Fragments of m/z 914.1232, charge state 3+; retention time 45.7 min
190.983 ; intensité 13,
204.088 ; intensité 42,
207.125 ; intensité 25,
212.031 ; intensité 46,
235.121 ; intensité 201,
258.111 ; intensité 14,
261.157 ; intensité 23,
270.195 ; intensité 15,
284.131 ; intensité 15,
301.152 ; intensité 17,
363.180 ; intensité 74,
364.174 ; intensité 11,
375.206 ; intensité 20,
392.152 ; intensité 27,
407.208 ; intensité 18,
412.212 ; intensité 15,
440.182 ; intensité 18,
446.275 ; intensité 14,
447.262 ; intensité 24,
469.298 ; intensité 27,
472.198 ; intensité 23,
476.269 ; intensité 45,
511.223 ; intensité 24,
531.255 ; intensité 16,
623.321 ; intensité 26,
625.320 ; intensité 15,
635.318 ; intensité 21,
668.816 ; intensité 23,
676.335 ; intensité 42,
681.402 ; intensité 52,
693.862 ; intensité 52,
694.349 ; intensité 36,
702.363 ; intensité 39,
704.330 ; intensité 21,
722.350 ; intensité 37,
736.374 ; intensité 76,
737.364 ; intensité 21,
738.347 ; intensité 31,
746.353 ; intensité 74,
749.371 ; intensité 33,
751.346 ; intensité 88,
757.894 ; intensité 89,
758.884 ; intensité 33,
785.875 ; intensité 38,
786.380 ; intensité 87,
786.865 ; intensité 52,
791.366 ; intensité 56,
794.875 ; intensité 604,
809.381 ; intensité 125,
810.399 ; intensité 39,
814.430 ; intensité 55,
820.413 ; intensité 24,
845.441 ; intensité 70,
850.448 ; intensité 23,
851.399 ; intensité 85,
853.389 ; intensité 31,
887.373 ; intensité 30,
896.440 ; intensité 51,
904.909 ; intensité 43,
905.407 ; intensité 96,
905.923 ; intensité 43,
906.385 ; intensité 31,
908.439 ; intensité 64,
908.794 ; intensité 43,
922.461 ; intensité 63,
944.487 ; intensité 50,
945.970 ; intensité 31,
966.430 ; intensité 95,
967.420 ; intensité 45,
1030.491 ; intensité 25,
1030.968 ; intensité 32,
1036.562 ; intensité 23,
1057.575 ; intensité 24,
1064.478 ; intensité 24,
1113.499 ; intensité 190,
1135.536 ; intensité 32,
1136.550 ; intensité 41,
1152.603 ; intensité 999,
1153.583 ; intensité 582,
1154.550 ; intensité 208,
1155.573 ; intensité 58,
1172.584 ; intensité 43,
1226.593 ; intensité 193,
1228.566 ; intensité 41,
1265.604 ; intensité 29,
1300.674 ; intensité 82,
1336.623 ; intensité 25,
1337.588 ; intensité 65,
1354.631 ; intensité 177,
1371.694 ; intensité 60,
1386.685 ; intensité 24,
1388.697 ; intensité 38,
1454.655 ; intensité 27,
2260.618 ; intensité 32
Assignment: RIPVSQPGMADPHQLFDDTSSAQSR (confidence 90%)
Modified residues: none
Formula: C115H182N36O40S
Calculated mass: 2739.3035 Da
Matched intensity: 54%
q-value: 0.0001
Taxon: Homo sapiens
Residues the ladder does not order: R1-I2, P3-Q6, P7-D11, S20-R25
Assignments:
  207.125 internal-PH-28
  235.121 internal-PH
  270.195 b(2)
  363.180 internal-PHQ
  476.269 internal-PHQL
  531.255 y(5)-17
  625.320 b(12)^2
  635.318 y(6)
  668.816 y(12)-18^2
  681.402 b(6)
  693.862 b(13)^2
  736.374 y(7)
  746.353 y(13)^2
  749.371 b(14)-17^2
  757.894 b(14)^2
  785.875 y(14)-18^2
  786.380 y(14)-17^2
  794.875 y(14)^2
  814.430 b(15)^2
  851.399 y(8)
  908.439 precursor-17^3
  966.430 y(9)
  1030.491 y(19)^2
  1113.499 y(10)
  1135.536 b(11)-17
  1136.550 b(11)-17 iso1
  1152.603 b(11)
  1226.593 y(11)
  1336.623 y(12)-18
  1337.588 y(12)-17
  1354.631 y(12)
  1386.685 b(13)

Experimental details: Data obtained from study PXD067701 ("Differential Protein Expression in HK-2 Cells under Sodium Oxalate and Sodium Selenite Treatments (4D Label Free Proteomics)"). The origin of the sample is Homo sapiens. The sample: strain: HK-2; material: cells; treatment: sodium oxalate. The digest was prepared with trypsin. Run on Q Exactive, fragmented with HCD.